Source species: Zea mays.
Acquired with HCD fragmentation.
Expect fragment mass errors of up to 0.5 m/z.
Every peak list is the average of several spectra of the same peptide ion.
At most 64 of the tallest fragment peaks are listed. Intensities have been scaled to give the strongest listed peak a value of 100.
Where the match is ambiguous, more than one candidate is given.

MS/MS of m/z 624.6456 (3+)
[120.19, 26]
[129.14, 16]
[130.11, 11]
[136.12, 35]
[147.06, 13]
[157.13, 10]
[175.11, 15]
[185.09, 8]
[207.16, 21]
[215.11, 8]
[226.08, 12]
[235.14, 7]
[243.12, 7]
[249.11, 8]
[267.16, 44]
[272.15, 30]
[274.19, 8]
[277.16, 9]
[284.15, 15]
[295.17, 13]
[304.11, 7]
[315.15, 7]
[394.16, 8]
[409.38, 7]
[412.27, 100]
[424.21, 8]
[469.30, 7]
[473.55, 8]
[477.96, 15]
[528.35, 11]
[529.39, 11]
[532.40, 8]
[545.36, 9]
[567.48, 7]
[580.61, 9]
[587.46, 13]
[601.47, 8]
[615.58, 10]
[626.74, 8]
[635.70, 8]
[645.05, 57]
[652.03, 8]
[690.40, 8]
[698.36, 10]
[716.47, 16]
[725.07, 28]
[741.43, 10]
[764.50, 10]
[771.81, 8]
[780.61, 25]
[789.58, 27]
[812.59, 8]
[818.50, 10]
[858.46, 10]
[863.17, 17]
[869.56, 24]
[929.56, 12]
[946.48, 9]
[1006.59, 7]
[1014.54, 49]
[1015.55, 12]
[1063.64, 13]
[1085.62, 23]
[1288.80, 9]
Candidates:
1) FFEC(cam)PQGHGAIVRPEK | very strong, 99%
Mods: carbamidomethylation on C4; Theoretical neutral mass: 1870.9148 Da; Residues the ladder does not order: P5-Q6, I11-V12, R13-E15
Fragment assignments: 147.06 y1, 529.39 y4, 741.43 y6, 812.59 y7, 869.56 y8, 1006.59 y9, 1063.64 y10, 532.40 y10^2, 1288.80 y12, 645.05 y12^2, 725.07 y13^2, 789.58 y14^2, 863.17 y15^2, 295.17 b2, 424.21 b3, 129.14 y1-18, 587.46 y11-18^2, 780.61 y14-18^2, 277.16 b2-18, 267.16 a2, 120.19 immonium F